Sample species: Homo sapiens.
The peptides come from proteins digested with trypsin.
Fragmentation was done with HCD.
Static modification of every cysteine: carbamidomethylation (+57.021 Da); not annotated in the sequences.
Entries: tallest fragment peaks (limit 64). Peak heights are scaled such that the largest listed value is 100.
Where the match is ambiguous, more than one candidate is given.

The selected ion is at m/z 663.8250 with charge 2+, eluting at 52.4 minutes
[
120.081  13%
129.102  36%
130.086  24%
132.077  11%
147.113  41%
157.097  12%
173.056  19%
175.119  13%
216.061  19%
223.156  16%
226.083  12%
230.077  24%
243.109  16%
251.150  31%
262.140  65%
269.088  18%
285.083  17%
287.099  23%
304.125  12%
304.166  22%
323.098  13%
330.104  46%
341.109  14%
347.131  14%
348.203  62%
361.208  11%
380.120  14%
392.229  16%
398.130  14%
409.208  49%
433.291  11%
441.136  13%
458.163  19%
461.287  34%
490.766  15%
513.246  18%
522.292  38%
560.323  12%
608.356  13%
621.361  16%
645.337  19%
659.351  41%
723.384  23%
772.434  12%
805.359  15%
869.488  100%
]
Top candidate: [Carbamyl]-GDNQPLHIFDK, probability 99%
Chemical formula: C58H87N17O19
Explained intensity: 71%
Backbone bonds with an ion: 9 of 10
Source protein: Peptidylprolyl isomerase domain and WD repeat-containing protein 1 (PPWD1, Q96BP3)
Location: 210-220
Residues the ladder does not order: G1-D2
Interpreted peaks:
  120.081 F immonium
  129.102 y1-H2O
  130.086 y1-NH3
  147.113 y1
  216.061 b2
  223.156 int LH-CO
  230.077 int DN
  243.109 int NQ
  251.150 int LH
  262.140 y2
  330.104 b3
  348.203 int PLH
  409.208 y3
  441.136 b4-NH3
  458.163 b4
  461.287 int PLHI
  490.766 y8-NH3²⁺
  513.246 int HIFD
  522.292 y4
  608.356 int PLHIF
  659.351 y5
  723.384 int PLHIFD
  772.434 y6
  805.359 b7
  869.488 y7